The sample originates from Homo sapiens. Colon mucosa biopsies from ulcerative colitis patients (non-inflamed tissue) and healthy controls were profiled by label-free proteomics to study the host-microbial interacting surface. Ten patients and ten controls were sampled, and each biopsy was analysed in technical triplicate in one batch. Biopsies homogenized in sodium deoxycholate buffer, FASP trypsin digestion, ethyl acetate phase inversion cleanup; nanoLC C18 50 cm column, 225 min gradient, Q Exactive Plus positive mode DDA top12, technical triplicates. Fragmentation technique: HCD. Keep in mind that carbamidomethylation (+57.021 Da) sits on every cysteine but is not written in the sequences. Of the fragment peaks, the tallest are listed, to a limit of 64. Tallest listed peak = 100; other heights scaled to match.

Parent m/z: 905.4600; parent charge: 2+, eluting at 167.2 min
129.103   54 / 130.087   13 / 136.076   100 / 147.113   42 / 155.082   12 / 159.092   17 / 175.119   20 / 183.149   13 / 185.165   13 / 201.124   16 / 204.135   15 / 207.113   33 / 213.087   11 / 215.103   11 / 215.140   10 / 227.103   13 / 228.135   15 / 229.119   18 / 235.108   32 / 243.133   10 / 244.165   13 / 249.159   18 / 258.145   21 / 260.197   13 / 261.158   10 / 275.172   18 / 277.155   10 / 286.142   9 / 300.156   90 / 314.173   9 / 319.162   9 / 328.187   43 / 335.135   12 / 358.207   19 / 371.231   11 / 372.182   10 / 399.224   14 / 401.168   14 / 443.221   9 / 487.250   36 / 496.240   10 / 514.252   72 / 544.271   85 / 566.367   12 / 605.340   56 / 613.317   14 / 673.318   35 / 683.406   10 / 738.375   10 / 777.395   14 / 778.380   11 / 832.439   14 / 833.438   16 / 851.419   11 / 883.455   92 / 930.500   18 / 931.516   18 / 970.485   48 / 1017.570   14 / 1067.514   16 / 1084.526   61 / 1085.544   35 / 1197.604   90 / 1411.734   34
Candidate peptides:
- ADIVDVLNSPLEGPDQK (0.90)
Mods: none
Elemental formula: C78H128N20O29
Precursor error: -5.6 ppm
Order not shown by the fragments: A1-I3, P10-L11, P14-D15
Peak labels: 129.103 y1-H2O, 130.087 y1-NH3, 147.113 y1, 155.082 int(GP), 201.124 int(DI-CO), 213.087 int(PD), 215.103 int(VD), 215.140 int(LE-CO), 228.135 int(LN), 229.119 int(DI), 243.133 int(LE), 258.145 y2-NH3, 275.172 y2, 300.156 b3, 314.173 int(VDV), 328.187 int(DIV), 371.231 a4, 372.182 y3-H2O, 399.224 b4, 487.250 y4, 496.240 b5-H2O, 514.252 b5, 544.271 y5, 613.317 b6, 673.318 y6, 883.455 y8, 970.485 y9, 1067.514 y10-NH3, 1084.526 y10, 1197.604 y11